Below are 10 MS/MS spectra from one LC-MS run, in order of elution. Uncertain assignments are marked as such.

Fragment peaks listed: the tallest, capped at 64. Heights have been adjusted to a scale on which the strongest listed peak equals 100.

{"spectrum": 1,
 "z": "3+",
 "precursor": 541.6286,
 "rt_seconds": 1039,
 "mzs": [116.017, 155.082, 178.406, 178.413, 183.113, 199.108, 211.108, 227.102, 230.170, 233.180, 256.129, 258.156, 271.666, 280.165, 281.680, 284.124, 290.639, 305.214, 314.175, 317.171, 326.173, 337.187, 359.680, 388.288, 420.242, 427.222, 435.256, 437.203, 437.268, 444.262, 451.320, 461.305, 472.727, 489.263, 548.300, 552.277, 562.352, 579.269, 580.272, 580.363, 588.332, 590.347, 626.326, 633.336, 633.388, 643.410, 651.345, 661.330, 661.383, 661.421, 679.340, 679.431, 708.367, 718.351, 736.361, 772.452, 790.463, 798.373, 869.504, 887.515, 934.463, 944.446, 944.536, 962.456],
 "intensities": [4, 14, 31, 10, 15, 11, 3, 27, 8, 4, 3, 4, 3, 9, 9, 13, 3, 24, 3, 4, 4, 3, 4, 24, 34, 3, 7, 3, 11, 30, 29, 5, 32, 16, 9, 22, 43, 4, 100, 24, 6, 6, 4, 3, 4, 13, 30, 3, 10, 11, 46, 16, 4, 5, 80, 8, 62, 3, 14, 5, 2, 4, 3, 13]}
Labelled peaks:
- 155.082: internal GP
- 183.113: internal E[-18.0106]V-CO
- 211.108: internal E[-18.0106]V
- 281.680: y2-H2O++
- 305.214: cleaved tag
- 420.242: b1+
- 435.256: y5-H2O++
- 437.203: internal PE[-18.0106]VE
- 444.262: y5++
- 451.320: y1+
- 552.277: a2+
- 562.352: y2-H2O+
- 580.272: b2+
- 580.363: y2+
- 651.345: a3+
- 661.330: b3-H2O+
- 661.421: y3-H2O+
- 679.340: b3+
- 679.431: y3+
- 708.367: a4+
- 718.351: b4-H2O+
- 736.361: b4+
- 772.452: y4-H2O+
- 790.463: y4+
- 869.504: y5-H2O+
- 887.515: y5+
- 944.446: b6+
- 944.536: y6+
Match: [+304.2071]-DC[+57.0215]VGPE[-18.0106]VEK[+304.2071]
Assignment confidence: 0.55
Runners-up: [+304.2071]-DC[+57.0215]VGPEVE[-18.0106]K[+304.2071] (confidence 0.35)

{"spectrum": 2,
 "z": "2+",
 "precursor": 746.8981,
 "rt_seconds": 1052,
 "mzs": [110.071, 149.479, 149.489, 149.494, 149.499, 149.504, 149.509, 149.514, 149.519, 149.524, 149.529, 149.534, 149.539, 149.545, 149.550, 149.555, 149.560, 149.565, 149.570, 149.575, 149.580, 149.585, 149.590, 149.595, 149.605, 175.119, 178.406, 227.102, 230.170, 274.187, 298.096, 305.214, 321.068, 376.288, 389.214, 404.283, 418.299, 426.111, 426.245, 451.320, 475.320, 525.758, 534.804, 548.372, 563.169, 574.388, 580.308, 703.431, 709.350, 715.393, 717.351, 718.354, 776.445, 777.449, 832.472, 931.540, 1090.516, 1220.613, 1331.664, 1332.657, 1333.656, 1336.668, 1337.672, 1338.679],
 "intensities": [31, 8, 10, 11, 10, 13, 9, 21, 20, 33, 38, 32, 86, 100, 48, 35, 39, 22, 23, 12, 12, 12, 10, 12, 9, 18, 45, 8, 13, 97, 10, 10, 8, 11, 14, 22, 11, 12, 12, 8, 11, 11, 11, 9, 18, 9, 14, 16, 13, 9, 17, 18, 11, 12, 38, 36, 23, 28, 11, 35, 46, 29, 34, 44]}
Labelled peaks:
- 175.119: y1+
- 274.187: y2+
- 305.214: cleaved tag
- 376.288: a1+
- 389.214: y3+
- 404.283: b1+
- 475.320: b2+
- 574.388: b3+
- 717.351: y6+
- 776.445: b5+
Match: [+304.2071]-VAVSDVNDDVR
Assignment confidence: 0.80
Runners-up: -

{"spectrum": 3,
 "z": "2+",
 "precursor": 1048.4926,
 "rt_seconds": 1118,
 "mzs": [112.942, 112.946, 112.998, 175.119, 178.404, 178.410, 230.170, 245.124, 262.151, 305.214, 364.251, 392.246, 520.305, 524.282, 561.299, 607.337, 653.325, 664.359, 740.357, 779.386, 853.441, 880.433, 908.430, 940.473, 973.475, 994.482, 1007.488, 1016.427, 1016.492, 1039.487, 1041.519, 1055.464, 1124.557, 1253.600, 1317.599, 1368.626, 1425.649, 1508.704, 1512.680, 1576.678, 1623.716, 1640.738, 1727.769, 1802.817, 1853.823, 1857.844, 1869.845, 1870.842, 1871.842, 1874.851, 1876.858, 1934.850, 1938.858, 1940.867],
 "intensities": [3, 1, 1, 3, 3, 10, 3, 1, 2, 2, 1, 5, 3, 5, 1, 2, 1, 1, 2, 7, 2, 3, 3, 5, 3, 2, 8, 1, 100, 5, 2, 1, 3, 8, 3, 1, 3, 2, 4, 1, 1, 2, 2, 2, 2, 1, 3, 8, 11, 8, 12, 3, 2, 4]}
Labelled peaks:
- 175.119: y1+
- 245.124: y2-NH3+
- 262.151: y2+
- 305.214: cleaved tag
- 364.251: a1+
- 392.246: b1+
- 520.305: b2+
- 524.282: y4+
- 607.337: b3+
- 653.325: y5+
- 664.359: b4+
- 740.357: y6+
- 779.386: b5+
- 853.441: y7+
- 880.433: a6+
- 908.430: b6+
- 940.473: y8+
- 1016.492: precursor-CH4SO++
- 1039.487: precursor-H2O++
- 1041.519: y9+
- 1055.464: b7+
- 1124.557: y10-CH4SO+
- 1253.600: y11-CH4SO+
- 1317.599: y11+
- 1368.626: y12-CH4SO+
- 1425.649: b11-H2O+
- 1508.704: b12-CH4SO+
- 1512.680: y14-CH4SO+
- 1576.678: y14+
- 1640.738: y15-CH4SO+
Match: [+304.2071]-SQSGDEM[+15.9949]TSLSEYVSR
Assignment confidence: 0.99
Runners-up: -
Elemental formula: C79[13C]7H139N21[15N]2O35S; Calculated monoisotopic mass: 2094.9700 Da; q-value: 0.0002; Peptide ends: one end was not made by the enzyme; Order taken from the database: Y13-V14

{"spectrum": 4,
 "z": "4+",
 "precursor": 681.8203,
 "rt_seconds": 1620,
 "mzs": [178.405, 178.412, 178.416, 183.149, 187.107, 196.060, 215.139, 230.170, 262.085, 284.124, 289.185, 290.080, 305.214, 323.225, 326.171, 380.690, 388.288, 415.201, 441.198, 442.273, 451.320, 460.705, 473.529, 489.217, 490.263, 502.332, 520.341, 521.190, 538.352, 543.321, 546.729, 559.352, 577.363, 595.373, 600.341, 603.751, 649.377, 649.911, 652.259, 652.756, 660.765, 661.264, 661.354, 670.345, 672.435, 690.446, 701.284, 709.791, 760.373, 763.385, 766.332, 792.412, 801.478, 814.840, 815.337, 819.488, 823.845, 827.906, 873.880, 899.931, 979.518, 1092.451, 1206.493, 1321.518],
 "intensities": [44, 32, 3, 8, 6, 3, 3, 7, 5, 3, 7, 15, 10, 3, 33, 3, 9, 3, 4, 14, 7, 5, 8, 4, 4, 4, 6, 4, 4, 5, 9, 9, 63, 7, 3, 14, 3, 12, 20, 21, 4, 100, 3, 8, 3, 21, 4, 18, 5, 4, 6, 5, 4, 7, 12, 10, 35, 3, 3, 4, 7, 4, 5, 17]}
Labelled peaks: no assignments
Match: unassigned

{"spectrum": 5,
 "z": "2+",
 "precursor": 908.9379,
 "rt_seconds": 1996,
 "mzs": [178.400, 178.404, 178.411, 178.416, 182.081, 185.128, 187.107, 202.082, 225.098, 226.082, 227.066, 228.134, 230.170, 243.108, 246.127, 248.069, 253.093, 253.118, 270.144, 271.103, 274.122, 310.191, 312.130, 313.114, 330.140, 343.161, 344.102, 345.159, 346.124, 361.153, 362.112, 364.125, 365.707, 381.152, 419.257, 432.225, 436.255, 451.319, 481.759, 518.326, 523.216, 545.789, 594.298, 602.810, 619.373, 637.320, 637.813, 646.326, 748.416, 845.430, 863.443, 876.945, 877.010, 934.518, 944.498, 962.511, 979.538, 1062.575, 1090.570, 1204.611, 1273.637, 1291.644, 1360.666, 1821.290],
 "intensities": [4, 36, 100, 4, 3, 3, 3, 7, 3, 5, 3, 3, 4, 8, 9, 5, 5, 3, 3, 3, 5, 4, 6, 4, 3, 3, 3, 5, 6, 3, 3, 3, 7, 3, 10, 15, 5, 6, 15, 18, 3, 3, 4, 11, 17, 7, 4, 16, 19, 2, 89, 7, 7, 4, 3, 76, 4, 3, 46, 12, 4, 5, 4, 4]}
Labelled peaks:
- 182.081: y1+
- 185.128: internal LA
- 202.082: internal NS
- 228.134: internal VQ
- 243.108: internal QN
- 246.127: internal C[+57.0215]L-CO
- 248.069: internal SC[+57.0215]
- 253.118: y2+
- 274.122: internal C[+57.0215]L
- 312.130: internal QNS-H2O
- 330.140: internal QNS
- 343.161: internal DVQ
- 344.102: internal NSC[+57.0215]-H2O
- 345.159: internal C[+57.0215]LA
- 346.124: internal TED
- 361.153: internal SC[+57.0215]L
- 362.112: internal NSC[+57.0215]
- 419.257: b1+
- 518.326: b2+
- 619.373: b3+
- 748.416: b4+
- 845.430: b5-H2O+
- 863.443: b5+
- 934.518: a6+
- 944.498: b6-H2O+
- 962.511: b6+
- 1062.575: a7+
- 1090.570: b7+
- 1204.611: b8+
- 1273.637: b9-H2O+
- 1291.644: b9+
Match: [+304.2071]-NVTEDVQNSC[+57.0215]LAY
Assignment confidence: 0.99
Runners-up: -
Elemental formula: C70[13C]7H122N18[15N]2O28S; Calculated monoisotopic mass: 1815.8634 Da; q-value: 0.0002; Peptide ends: one end was not made by the enzyme; Order taken from the database: C10-L11

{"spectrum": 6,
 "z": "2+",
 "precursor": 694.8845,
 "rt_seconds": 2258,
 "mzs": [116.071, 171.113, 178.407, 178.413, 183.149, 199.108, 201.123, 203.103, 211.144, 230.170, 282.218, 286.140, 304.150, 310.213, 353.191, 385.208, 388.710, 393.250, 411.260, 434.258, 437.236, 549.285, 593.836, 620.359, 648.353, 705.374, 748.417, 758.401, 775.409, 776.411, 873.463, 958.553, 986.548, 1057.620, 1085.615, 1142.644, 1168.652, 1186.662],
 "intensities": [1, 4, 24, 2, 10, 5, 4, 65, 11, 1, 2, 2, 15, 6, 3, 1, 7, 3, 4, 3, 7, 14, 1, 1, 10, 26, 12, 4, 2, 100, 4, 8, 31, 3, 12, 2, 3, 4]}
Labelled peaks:
- 171.113: internal TP-CO
- 183.149: internal PL-CO
- 199.108: internal TP
- 201.123: internal VT
- 203.103: y2+
- 211.144: internal PL
- 286.140: y3-H2O+
- 304.150: y3+
- 310.213: internal PLV
- 385.208: y4-H2O+
- 411.260: internal PLVT
- 434.258: b1+
- 549.285: b2+
- 620.359: a3+
- 648.353: b3+
- 705.374: b4+
- 748.417: a5+
- 758.401: b5-H2O+
- 776.411: b5+
- 873.463: b6+
- 958.553: a7+
- 986.548: b7+
- 1057.620: a8+
- 1085.615: b8+
- 1168.652: b9-H2O+
- 1186.662: b9+
Match: [+304.2071]-EDVGAPLVTPS
Assignment confidence: 0.99
Runners-up: -
Elemental formula: C55[13C]7H102N12[15N]2O21; Calculated monoisotopic mass: 1387.7520 Da; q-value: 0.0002; Peptide ends: one end was not made by the enzyme; Order taken from the database: P10-S11

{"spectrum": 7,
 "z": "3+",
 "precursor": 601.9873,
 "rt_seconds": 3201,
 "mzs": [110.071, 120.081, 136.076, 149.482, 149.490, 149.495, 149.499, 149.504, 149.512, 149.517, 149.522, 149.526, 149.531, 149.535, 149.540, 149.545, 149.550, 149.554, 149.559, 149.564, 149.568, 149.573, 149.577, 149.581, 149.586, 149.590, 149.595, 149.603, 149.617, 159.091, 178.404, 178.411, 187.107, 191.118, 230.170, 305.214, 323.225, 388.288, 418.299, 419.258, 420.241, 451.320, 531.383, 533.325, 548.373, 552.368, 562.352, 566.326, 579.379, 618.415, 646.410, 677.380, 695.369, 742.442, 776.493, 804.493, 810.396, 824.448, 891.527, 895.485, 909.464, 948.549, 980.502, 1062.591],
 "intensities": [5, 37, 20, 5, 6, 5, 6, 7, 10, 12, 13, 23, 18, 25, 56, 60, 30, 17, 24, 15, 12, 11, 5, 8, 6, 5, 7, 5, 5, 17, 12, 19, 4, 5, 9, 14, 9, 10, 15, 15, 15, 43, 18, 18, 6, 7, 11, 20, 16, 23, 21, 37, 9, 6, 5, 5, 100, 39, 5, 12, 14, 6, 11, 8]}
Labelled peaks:
- 120.081: imm F
- 305.214: cleaved tag
- 419.258: b1+
- 451.320: y1+
- 562.352: y2-H2O+
- 566.326: b2+
- 677.380: y3+
- 695.369: b3+
- 810.396: b4+
- 824.448: y4+
- 895.485: y5+
- 909.464: b5+
- 980.502: b6+
Match: [+304.2071]-NFEDVAFD[-18.0106]EK[+304.2071]
Assignment confidence: 0.55
Runners-up: [+304.2071]-NFEDVAFDE[-18.0106]K[+304.2071] (confidence 0.35)

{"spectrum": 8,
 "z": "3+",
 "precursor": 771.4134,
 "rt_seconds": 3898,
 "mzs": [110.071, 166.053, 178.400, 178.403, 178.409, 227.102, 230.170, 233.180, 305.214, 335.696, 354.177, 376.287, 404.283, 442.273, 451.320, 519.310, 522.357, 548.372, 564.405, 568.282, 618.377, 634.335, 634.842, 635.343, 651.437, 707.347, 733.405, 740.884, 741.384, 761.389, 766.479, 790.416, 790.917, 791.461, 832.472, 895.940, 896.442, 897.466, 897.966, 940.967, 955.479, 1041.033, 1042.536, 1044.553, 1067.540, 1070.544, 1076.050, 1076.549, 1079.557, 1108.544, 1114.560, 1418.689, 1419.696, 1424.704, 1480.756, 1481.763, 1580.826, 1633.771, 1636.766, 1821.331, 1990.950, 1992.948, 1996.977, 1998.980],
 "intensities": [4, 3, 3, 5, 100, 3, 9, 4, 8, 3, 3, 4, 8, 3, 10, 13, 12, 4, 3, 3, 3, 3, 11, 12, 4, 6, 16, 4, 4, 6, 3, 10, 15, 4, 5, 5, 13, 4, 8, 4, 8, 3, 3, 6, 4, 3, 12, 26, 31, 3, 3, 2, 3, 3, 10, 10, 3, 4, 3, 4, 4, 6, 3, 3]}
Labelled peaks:
- 305.214: cleaved tag
- 376.287: a1+
- 404.283: b1+
- 451.320: y1+
- 519.310: b2+
- 522.357: y2+
- 618.377: b3+
- 634.842: y9++
- 635.343: y9++ 13C
- 733.405: b4+
- 740.884: y11++
- 741.384: y11++ 13C
- 790.416: y12++
- 790.917: y12++ 13C
- 791.461: y5+
- 832.472: b5+
- 897.466: y14++
- 897.966: y14++ 13C
- 1044.553: b7+
- 1480.756: y11+
- 1481.763: y11+ 13C
Match: [+304.2071]-VDVDVPDVNIEGPDAK[+304.2071], carrying a sodium ion in place of a proton (+21.982 Da) at an undetermined site
Assignment confidence: 0.90
Runners-up: -

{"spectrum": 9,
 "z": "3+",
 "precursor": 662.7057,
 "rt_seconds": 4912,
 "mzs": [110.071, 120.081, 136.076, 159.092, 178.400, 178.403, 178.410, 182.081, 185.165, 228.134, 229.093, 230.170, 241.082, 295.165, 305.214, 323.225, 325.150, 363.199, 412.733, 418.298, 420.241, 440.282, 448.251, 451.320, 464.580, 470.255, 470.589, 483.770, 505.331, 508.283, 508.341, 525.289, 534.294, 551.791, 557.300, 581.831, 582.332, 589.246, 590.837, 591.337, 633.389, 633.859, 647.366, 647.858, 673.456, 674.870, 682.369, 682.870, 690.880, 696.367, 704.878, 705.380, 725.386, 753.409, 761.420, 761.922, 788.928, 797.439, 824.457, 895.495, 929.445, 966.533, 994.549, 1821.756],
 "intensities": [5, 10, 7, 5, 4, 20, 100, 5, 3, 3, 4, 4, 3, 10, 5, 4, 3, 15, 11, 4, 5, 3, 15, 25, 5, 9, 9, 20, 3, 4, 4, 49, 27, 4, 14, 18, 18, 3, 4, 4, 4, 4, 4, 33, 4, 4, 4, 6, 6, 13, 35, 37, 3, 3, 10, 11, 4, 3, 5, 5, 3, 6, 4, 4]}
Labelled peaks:
- 110.071: imm H
- 136.076: imm Y
- 182.081: y1+
- 228.134: internal LN
- 229.093: internal NN
- 295.165: y2+
- 305.214: cleaved tag
- 363.199: b4++
- 412.733: b5++
- 420.241: b1+
- 448.251: b6++
- 483.770: b7++
- 525.289: b8-H2O++
- 534.294: b8++
- 557.300: b2+
- 581.831: b9-H2O++
- 582.332: b9-H2O++ 13C
- 590.837: b9++
- 591.337: b9++ 13C
- 647.858: b10++
- 696.367: b11-NH3++
- 704.878: b11++
- 705.380: b11++ 13C
- 725.386: b4+
- 761.420: b12++
- 761.922: b12++ 13C
- 824.457: b5+
- 895.495: b6+
- 966.533: b7+
Match: [+304.2071]-DHPAVAATLNNLAVLY
Assignment confidence: 0.99
Runners-up: -
Elemental formula: C84[13C]7H145N21[15N]2O26; Calculated monoisotopic mass: 1985.0907 Da; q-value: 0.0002; Peptide ends: one end was not made by the enzyme; Order taken from the database: P3-A4, A13-V14

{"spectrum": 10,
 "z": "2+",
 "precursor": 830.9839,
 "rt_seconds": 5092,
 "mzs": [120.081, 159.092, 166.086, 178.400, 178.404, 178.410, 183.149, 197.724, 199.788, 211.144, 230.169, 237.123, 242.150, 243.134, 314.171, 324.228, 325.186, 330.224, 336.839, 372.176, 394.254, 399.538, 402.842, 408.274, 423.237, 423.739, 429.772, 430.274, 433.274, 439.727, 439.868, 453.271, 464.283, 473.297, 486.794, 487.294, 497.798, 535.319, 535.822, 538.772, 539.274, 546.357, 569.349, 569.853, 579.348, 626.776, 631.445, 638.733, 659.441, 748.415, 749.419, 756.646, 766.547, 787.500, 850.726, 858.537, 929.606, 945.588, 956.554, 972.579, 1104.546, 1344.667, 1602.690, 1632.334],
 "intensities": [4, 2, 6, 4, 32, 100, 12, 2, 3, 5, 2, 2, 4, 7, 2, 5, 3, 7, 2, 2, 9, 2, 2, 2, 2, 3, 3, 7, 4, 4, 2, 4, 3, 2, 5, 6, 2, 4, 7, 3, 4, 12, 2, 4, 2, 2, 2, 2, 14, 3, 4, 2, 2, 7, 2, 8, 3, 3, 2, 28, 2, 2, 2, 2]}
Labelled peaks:
- 120.081: imm F
- 166.086: y1+
- 237.123: y2+
- 314.171: internal LEA
- 324.228: internal PIL
- 325.186: internal NPI
- 433.274: b1+
- 453.271: internal PILE
- 546.357: b2+
- 631.445: a3+
- 659.441: b3+
- 787.500: b4+
- 858.537: b5+
- 972.579: b6+
Match: [+304.2071]-QLLQANPILEAF
Assignment confidence: 0.98
Runners-up: -
Elemental formula: C71[13C]7H126N16[15N]2O21; Calculated monoisotopic mass: 1659.9520 Da; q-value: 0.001; Peptide ends: one end was not made by the enzyme; Order taken from the database: P7-E10

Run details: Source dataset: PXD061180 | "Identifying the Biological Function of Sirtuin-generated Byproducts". organism=Homo sapiens. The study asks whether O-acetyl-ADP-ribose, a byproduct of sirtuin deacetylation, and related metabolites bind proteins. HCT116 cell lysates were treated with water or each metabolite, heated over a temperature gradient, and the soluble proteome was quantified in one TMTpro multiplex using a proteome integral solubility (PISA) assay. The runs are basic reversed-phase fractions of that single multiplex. Recorded for this sample: strain: HCT116; material: cell lysate; extract: soluble fraction after 48-58 °C heat gradient; multiplexed treatments: water control, O-acetyl-ADP-ribose, ADP-ribose, nicotinamide, NAD, AMP (1 mM each). Digestion enzyme: trypsin. MS instrument: Orbitrap Fusion Lumos | fragmentation: HCD.